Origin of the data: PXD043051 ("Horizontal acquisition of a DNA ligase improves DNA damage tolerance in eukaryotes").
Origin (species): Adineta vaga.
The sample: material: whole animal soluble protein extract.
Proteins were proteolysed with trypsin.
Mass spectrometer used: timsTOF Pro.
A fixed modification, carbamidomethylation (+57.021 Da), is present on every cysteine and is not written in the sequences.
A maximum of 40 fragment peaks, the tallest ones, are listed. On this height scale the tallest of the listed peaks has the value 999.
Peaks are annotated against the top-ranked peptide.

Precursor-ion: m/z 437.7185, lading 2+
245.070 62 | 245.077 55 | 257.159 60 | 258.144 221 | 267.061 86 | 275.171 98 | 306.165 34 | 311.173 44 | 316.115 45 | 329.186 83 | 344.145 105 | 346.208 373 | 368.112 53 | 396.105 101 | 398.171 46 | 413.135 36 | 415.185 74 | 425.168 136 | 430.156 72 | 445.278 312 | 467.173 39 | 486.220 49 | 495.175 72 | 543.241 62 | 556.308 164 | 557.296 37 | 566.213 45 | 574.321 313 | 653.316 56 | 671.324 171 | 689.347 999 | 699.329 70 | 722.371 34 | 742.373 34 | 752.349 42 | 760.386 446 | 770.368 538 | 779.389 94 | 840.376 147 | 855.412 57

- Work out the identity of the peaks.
  m/z 245.08: internal DE
m/z 257.16: y2-H2O
m/z 258.14: y2-NH3
m/z 275.17: y2
m/z 316.12: internal ADE
m/z 329.19: y3-NH3
m/z 344.15: internal DEV
m/z 346.21: y3
m/z 413.14: b4-NH3
m/z 415.19: internal ADEV
m/z 430.16: b4
m/z 445.28: y4
m/z 556.31: y5-H2O
m/z 557.30: y5-NH3
m/z 574.32: y5
m/z 689.35: y6
m/z 742.37: y7-H2O
m/z 760.39: y7

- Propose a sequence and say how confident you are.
  NADEVAQK
Match confidence: 0.99

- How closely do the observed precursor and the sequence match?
  A theoretical m/z of 437.7169 puts the error at +3.7 ppm.

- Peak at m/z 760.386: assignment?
  At m/z 760.386 the ion is y7, which denotes the last 7 residues (ADEVAQK), charge 1+.

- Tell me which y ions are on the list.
  y2, y3, y4, y5, y6 and y7.